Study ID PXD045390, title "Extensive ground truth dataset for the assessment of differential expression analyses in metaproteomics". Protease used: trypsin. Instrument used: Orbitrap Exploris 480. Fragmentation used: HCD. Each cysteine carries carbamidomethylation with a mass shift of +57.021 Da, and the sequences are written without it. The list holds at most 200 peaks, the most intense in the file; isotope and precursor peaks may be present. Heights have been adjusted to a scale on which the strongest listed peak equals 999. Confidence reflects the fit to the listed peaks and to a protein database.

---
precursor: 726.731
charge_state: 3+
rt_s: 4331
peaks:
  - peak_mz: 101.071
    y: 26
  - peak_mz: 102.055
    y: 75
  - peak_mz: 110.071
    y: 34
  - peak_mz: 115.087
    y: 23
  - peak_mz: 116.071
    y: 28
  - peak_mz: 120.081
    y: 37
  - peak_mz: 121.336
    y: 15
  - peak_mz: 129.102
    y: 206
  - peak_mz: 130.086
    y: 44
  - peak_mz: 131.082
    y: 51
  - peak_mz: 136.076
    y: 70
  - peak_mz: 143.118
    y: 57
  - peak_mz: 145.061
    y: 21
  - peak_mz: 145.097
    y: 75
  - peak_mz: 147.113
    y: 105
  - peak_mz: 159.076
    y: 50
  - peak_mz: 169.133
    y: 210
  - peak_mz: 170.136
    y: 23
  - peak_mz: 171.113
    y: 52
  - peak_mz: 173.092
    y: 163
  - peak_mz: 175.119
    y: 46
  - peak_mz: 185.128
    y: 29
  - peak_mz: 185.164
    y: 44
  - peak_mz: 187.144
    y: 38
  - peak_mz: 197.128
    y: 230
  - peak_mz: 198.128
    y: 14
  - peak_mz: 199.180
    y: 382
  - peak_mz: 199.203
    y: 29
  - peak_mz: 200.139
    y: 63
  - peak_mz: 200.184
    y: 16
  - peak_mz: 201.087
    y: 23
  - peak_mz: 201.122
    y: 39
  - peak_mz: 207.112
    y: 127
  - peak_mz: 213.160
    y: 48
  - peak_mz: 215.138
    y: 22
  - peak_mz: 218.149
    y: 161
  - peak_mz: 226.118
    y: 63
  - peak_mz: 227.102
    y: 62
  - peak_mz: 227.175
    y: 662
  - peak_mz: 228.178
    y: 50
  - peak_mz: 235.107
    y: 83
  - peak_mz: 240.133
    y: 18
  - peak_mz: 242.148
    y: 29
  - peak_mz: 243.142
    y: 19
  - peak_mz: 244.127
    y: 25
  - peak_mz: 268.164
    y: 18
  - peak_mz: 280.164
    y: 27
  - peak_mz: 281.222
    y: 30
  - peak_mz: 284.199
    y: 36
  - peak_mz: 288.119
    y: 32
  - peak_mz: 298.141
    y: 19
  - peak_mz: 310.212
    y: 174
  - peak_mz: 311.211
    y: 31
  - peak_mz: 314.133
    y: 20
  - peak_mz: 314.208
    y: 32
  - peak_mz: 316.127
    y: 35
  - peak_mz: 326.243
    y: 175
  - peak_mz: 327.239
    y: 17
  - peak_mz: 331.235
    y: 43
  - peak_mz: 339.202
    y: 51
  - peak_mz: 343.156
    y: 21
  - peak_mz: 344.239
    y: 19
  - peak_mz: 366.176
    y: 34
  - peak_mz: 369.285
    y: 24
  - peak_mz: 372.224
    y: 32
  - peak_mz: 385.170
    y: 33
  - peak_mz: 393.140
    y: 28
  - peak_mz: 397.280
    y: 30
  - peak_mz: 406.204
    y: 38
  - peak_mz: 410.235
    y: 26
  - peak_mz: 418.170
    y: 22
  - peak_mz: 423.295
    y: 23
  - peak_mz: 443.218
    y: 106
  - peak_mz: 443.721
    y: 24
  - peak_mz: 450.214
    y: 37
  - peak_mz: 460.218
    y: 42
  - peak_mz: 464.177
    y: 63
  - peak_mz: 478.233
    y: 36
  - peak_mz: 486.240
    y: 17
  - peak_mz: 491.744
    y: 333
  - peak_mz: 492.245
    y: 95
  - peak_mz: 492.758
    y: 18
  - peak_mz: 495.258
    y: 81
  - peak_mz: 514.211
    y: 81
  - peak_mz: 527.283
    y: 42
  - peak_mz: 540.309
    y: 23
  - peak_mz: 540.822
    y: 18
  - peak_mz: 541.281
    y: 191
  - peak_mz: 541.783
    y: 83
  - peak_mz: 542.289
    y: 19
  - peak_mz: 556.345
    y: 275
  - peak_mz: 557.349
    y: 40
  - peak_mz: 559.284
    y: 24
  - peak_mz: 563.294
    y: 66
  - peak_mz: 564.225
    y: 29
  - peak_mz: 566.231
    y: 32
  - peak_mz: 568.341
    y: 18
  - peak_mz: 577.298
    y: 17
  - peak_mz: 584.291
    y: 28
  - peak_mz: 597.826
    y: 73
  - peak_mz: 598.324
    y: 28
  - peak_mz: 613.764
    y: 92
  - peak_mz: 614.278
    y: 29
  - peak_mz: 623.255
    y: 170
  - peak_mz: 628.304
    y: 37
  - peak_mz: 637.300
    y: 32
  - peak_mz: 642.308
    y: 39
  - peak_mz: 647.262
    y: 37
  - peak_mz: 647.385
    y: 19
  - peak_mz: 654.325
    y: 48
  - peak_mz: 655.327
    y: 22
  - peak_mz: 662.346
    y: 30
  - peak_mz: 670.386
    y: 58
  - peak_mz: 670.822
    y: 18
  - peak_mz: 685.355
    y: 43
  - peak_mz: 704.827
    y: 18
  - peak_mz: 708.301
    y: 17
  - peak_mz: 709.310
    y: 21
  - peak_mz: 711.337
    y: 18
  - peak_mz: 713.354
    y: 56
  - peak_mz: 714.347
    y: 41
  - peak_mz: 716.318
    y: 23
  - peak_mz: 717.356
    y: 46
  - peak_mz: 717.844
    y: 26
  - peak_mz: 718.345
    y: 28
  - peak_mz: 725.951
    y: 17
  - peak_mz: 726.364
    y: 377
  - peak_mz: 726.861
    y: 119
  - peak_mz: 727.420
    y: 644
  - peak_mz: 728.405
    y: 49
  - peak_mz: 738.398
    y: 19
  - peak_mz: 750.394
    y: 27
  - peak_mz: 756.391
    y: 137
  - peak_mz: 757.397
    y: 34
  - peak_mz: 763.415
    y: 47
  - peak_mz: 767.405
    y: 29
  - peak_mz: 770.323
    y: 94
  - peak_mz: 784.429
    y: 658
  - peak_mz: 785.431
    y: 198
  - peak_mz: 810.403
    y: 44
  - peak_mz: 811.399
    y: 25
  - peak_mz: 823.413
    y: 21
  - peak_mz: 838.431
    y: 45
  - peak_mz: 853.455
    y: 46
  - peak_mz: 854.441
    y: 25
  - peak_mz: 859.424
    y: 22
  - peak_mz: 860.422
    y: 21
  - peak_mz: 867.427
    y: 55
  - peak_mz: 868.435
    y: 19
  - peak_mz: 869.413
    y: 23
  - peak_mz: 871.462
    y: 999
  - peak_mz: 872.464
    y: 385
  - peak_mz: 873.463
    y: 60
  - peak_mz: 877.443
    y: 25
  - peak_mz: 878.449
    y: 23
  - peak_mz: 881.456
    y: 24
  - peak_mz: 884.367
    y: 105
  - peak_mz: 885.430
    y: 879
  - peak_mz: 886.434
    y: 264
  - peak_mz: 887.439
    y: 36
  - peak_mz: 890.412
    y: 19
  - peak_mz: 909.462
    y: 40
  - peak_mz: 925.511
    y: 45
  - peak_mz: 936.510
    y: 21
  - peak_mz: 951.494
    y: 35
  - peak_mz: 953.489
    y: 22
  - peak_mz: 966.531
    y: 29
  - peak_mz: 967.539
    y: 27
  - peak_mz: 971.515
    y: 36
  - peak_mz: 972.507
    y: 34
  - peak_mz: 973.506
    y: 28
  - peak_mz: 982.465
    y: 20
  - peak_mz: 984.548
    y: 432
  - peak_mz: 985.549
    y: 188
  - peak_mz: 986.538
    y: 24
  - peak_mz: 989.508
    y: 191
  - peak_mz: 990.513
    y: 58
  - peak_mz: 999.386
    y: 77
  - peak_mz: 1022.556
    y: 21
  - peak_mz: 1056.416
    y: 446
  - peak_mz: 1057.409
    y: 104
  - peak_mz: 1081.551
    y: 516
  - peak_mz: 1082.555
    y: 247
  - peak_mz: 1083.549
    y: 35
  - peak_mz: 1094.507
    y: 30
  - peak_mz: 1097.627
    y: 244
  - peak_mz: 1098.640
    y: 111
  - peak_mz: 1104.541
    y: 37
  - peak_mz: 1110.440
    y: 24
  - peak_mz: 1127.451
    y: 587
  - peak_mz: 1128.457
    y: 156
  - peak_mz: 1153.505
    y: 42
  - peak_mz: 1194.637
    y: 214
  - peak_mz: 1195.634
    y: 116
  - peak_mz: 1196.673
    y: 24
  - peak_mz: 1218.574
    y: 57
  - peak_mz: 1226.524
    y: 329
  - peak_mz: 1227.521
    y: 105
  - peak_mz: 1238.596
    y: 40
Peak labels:
y1 +K: 147.113
y2 +A: 218.149
y3 +I: 331.235
y5 +PQ: 556.345
y6 +N: 670.386
y8 +GG: 784.429
y9 +S: 871.462
y10 +L: 984.548
y11 +L: 1097.627
y13++ +PV: 647.385
b2 +TA: 173.092
b3 +A: 244.127
b4 +K: 372.224
b7 +PDT: 685.355
b8 +A: 756.391
b9 +E: 885.430
b9++: 443.218
b10++ +P: 491.744
b11 +V: 1081.551
b11++: 541.281
b12 +L: 1194.637
b12++: 597.826
y1-H2O: 129.102
y1-NH3: 130.086
y2-H2O: 200.139
y2-NH3: 201.122
y3-NH3: 314.208
y8-NH3: 767.405
y9-H2O: 853.455
y9-NH3: 854.441
y10-H2O: 966.531
y11-H2O++: 540.309
b3-H2O: 226.118
b9-H2O: 867.427
a2: 145.097
internal SG: 145.061
internal PV-CO: 169.133
internal IA: 185.128
internal VL-CO: 185.164
internal PV: 197.128
internal AE: 201.087
internal VL: 213.160
internal EP: 227.102
internal QI: 242.148
internal DTA: 288.119
internal AEP: 298.141
internal PVL: 310.212
internal PDT: 314.133
internal SGGN: 316.127
internal PQI: 339.202
internal PDTA: 385.170
internal PVLL: 423.295
internal PDTAE: 514.211
imm Q: 101.071
imm E: 102.055
internal PV-CO iso1: 170.136
b9++ iso1: 443.721
b10++ iso1: 492.245
b11++ iso1: 541.783
b11++ iso2: 542.289
y5 iso1: 557.349
b12++ iso1: 598.324
b8 iso1: 757.397
y8 iso1: 785.431
b9-H2O iso1: 868.435
y9 iso1: 872.464
y9 iso2: 873.463
b9 iso1: 886.434
b9 iso2: 887.439
y10-H2O iso1: 967.539
y10 iso1: 985.549
b11 iso1: 1082.555
b11 iso2: 1083.549
y11 iso1: 1098.640
b12 iso1: 1195.634
Rank 1: TAAKPDTAEPVLLSGGNPQIAK
Probability correct: 0.99
PTMs: none; Elemental formula: C95H160N26O32; Intensity explained: 54%; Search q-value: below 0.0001
Further peaks fit a co-eluting peptide: ILVAGDNFGCGSSR, charge 2, m/z 726.85; its peaks: y1 175.119, b2 227.175, b3 326.243, b4 397.280, y4 406.204, y5 566.231, y6 623.255, y7 770.323, y8 884.367, y10 1056.416, y11 1127.451, y12 1226.524